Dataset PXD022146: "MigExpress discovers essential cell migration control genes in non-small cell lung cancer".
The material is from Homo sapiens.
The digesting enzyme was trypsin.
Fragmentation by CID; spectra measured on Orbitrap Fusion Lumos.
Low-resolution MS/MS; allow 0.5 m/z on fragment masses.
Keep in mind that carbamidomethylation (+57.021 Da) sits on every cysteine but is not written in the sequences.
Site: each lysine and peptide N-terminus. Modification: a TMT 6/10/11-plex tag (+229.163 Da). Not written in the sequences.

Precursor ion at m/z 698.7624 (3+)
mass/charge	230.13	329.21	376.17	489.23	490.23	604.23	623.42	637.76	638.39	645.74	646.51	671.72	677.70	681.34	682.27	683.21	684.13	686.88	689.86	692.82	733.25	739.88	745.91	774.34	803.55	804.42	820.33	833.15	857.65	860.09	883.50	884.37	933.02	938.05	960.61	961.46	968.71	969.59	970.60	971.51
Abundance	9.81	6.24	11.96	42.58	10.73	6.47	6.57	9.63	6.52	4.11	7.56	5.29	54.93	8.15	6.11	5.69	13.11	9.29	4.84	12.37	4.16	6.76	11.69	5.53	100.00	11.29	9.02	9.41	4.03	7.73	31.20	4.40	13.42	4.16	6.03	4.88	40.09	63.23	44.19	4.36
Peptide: VTSVSTLKSEDIK (prob. 99%)
Explained intensity: 47%
Bonds covered: 9 of 12
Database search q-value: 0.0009
Protein: Heat shock factor protein 1 (HSF1, Q00613)
Residues whose order the peaks leave open: S3-V4, S5-T6, L7-K8
What each peak is: 803.55 = b11 2+, 489.23 = y2, 883.50 = y12 2+, 692.82 = p-H2O 3+, 376.17 = y1, 745.91 = b10 2+, 490.23 = y2 isotope, 637.76 = b8 2+, 833.15 = y11 2+, 820.33 = y5, 681.34 = b9 2+, 860.09 = b12 2+, 739.88 = y9 2+, 604.23 = y3, 329.21 = b1, 733.25 = y4, 645.74 = y7 2+